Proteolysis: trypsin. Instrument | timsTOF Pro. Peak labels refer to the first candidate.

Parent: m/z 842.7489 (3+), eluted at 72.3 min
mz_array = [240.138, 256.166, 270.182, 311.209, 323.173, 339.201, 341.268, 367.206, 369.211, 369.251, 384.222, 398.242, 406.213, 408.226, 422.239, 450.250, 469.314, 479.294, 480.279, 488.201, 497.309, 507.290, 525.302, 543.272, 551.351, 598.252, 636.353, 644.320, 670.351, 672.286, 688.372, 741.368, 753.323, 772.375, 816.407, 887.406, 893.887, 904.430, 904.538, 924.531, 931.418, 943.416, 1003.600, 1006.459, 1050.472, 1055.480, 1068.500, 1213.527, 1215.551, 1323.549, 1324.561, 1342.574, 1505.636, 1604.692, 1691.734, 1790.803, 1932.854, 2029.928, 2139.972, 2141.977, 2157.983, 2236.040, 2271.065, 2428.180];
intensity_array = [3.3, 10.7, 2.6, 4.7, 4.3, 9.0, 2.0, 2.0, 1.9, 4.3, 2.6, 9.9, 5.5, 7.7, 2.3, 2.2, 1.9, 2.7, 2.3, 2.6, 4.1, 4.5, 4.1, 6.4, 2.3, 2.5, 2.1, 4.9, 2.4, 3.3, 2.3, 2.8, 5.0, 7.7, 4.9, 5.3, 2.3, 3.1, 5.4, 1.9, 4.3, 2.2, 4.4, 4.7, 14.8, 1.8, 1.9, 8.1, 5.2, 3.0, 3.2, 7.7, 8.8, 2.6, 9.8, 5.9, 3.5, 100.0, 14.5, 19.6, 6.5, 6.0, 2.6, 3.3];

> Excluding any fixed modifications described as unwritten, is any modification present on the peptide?
Yes - carbamidomethylation on C20.

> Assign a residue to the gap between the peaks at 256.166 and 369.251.
The spacing comes out at 113.085. That corresponds to leucine or isoleucine (L/I), residue mass 113.084.

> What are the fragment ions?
[(406.213, "y(3)+ +C[Carbamidomethyl]VK"), (543.272, "y(4)+ +H"), (644.320, "y(5)+ +T"), (772.375, "y(6)+ +Q"), (887.406, "y(7)+ +D"), (1050.472, "y(8)+ +Y"), (1213.527, "y(9)+ +Y"), (1342.574, "y(10)+ +E"), (1505.636, "y(11)+ +Y"), (753.323, "y(11)++"), (1604.692, "y(12)+ +V"), (1691.734, "y(13)+ +S"), (1790.803, "y(14)+ +V"), (931.418, "y(15)++ +A"), (1932.854, "y(16)+ +A"), (2029.928, "y(17)+ +P"), (2157.983, "y(18)+ +Q"), (2271.065, "y(19)+ +L"), (256.166, "b(3)+ +VGV"), (369.251, "b(4)+ +L"), (497.309, "b(5)+ +Q"), (1324.561, "y(10)-H2O+"), (1006.459, "y(17)-H2O++"), (2139.972, "y(18)-H2O+"), (479.294, "b(5)-H2O+"), (480.279, "b(5)-NH3+"), (904.538, "b(10)-H2O+"), (1003.600, "b(11)-H2O+"), (469.314, "a(5)+"), (270.182, "GVL internal"), (339.201, "LQP internal"), (398.242, "GVLQ internal"), (525.302, "PAAVSV internal")]

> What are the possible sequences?
VGVLQPAAVSVYEYYDQTHC[Carbamidomethyl]VK - 0.99

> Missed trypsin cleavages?
None were missed.

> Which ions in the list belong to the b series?
b3, b4 and b5.